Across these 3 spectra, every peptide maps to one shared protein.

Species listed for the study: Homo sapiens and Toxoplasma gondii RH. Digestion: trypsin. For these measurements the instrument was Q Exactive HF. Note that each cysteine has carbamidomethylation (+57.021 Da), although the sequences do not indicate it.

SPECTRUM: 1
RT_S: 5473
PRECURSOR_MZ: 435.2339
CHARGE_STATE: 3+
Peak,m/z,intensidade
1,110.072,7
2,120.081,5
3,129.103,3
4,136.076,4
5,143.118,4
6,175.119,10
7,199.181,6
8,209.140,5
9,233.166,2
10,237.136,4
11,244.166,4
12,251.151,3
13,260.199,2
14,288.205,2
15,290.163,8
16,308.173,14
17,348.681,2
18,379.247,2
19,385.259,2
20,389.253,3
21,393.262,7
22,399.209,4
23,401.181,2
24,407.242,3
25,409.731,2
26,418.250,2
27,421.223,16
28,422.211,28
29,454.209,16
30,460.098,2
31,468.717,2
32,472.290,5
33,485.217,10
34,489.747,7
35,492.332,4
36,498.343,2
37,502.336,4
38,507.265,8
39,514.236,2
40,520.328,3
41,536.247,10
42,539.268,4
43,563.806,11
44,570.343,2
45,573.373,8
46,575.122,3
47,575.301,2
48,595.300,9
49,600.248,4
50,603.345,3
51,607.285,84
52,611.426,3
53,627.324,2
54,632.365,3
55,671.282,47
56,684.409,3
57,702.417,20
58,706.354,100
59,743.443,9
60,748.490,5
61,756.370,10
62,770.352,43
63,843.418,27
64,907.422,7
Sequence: ILGLHVADYM(+15.99)R (prob. 0.99)
Peak assignments: 706.354 y6-CH4SO; 607.285 y5-CH4SO; 671.282 y5; 770.352 y6; 422.211 y7-CH4SO++; 843.418 y7-CH4SO; 421.223 y3-CH4SO; 454.209 y7++; 308.173 GLH internal; 485.217 y3; 536.247 y4-CH4SO; 175.119 y1; 507.265 y9-CH4SO++; 907.422 y7; 110.072 Imm-H; 199.181 a2; 136.076 Imm-Y; 600.248 y4; 539.268 y9++; 407.242 GLHV internal

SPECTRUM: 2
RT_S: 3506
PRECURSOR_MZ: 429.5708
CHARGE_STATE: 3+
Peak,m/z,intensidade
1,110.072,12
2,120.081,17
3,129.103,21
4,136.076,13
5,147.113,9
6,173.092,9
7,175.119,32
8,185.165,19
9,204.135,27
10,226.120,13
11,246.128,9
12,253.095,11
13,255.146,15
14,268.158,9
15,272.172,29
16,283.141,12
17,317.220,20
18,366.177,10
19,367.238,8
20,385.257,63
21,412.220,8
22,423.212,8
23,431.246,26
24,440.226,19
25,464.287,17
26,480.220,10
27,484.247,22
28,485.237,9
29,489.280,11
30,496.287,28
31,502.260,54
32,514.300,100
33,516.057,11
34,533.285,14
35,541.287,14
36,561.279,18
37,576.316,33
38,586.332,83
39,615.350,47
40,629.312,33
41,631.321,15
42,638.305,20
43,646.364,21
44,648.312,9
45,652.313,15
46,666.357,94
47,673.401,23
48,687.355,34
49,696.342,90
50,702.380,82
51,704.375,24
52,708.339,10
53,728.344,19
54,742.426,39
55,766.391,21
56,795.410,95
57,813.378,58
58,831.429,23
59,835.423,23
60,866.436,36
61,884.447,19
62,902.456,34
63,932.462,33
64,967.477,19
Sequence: VLATAESTELPR (prob. 0.99)
Peak assignments: 514.300 y4; 702.380 y6; 385.257 y3; 502.260 y9++; 615.350 y5; 902.456 b9; 175.119 y1; 272.172 y2; 496.287 y4-H2O; 831.429 y7; 185.165 a2; 884.447 b9-H2O; 255.146 y2-NH3; 367.238 b4-H2O

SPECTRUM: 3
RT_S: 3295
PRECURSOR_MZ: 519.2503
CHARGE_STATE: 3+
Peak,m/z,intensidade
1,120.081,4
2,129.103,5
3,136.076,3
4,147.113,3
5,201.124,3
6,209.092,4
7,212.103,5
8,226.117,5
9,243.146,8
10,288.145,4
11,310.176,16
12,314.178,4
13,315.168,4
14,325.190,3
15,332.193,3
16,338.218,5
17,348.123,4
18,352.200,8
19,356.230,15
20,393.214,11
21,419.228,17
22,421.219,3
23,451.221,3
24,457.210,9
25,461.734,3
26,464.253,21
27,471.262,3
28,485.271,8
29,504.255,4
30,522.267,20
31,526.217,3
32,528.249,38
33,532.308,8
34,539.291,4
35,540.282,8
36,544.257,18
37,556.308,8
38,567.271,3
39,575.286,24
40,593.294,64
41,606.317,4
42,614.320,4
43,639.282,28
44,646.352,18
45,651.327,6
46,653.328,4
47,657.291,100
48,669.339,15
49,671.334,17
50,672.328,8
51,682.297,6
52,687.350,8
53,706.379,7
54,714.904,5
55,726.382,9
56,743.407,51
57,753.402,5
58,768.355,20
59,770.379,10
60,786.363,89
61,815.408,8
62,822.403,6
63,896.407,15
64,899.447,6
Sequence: NKIEADDIEAM(+15.99)YK (prob. 0.99)
Peak assignments: 657.291 y5; 786.363 b7; 593.294 y5-CH4SO; 528.249 y4; 639.282 y5-H2O; 464.253 y4-CH4SO; 768.355 b7-H2O; 671.334 b6; 310.176 y2; 356.230 b3; 393.214 y3-CH4SO; 770.379 y6; 457.210 y3; 556.308 b5; 243.146 b2; 485.271 b4; 706.379 y6-CH4SO; 899.447 b8; 129.103 y1-H2O; 338.218 b3-H2O; 226.117 b2-NH3; 348.123 EAM(+15.99) internal; 653.328 b6-H2O; 136.076 Imm-Y; 147.113 y1
Probably co-isolated: TLHSTFQPNISQGK (3+), giving 332.193 y3; 352.200 b3; 532.308 y5; 646.352 y6; 687.350 b6; 743.407 y7; 815.408 b7

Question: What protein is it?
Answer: Ribosomal protein L5, putative (BN1205_011140, B9PV52, Toxoplasma gondii).

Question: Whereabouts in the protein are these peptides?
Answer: VLATAESTELPR (74-85), ILGLHVADYMR (202-212), NKIEADDIEAMYK (232-244).

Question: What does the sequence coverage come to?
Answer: Coverage by residue: 36 of 310 (12%).